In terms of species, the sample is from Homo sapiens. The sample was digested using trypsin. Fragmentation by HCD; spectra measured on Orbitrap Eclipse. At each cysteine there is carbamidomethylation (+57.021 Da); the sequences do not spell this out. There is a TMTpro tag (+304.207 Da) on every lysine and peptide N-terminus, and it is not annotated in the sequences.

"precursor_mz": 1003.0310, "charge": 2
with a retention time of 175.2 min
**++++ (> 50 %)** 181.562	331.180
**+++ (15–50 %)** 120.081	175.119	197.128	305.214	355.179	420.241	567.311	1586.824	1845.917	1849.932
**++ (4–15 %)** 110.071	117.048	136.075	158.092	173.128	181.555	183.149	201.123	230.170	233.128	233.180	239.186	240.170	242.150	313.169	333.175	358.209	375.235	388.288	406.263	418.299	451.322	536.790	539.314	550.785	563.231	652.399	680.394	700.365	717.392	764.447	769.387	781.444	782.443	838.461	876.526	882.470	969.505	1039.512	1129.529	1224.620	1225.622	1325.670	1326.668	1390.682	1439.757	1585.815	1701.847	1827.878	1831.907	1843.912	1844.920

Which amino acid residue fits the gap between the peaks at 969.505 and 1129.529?
The match is cysteine (C) with carbamidomethylation: gap 160.024, residue mass 160.031.

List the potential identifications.
1. DFLTGMCLFLQSLR	almost certain, 99%

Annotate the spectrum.
120.081 Imm-F, 158.092 y(1)-NH3, 175.119 y(1), 305.214 whole tag, 358.209 y(3)-NH3, 375.235 y(3), 420.241 b(1), 539.314 a(2), 567.311 b(2), 652.399 a(3), 680.394 b(3), 781.444 b(4), 782.443 b(4) iso1, 838.461 b(5), 876.526 y(7), 969.505 b(6), 1129.529 b(7), 1224.620 y(10), 1325.670 y(11), 1585.815 y(13)

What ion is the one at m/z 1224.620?
What appears at m/z 1224.620 is y(10), namely the last 10 residues (GMCLFLQSLR), charge 1+.

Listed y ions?
y1, y3, y7, y10, y11 and y13.